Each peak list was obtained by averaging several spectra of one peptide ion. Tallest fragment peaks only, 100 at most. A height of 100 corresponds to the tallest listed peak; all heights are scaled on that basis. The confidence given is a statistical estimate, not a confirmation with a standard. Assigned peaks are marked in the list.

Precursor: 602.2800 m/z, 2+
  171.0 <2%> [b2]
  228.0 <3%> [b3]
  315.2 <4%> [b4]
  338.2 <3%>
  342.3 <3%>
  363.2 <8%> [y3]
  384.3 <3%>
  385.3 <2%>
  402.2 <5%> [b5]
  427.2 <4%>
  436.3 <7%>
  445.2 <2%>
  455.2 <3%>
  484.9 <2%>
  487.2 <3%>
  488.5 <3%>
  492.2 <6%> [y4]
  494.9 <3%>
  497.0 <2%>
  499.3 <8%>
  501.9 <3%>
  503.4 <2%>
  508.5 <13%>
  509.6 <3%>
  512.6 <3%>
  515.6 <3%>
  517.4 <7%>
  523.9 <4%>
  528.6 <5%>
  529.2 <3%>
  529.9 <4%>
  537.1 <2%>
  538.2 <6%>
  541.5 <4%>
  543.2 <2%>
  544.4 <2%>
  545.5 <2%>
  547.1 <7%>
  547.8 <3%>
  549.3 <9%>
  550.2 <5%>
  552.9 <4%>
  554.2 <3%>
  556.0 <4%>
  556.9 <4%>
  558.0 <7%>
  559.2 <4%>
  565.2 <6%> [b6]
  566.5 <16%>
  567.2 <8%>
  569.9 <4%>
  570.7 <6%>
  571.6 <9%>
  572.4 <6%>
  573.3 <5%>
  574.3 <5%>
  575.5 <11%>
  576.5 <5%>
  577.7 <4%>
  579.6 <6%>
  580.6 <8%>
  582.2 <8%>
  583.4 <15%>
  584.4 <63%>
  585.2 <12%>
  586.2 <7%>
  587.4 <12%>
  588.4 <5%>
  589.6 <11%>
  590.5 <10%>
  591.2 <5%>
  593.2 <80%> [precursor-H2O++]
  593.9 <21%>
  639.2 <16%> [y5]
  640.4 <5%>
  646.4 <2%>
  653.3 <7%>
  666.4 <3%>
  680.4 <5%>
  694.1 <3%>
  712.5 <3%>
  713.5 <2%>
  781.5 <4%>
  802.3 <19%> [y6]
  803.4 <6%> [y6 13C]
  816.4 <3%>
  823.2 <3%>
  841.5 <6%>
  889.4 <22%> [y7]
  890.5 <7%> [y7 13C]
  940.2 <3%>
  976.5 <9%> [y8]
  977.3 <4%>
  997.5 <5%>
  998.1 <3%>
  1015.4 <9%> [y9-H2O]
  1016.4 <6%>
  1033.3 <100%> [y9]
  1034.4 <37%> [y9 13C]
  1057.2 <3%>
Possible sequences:
1. AVGSSYFESEK | 0.99
Theoretical neutral mass: 1202.5455 Da; Intensity explained: 40%; Backbone bonds with an ion: 7 of 10; Species: Schizosaccharomyces pombe

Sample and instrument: The sample is from Schizosaccharomyces pombe. The technique used to fragment the peptides was CID. Expect fragment mass errors of up to 0.5 m/z.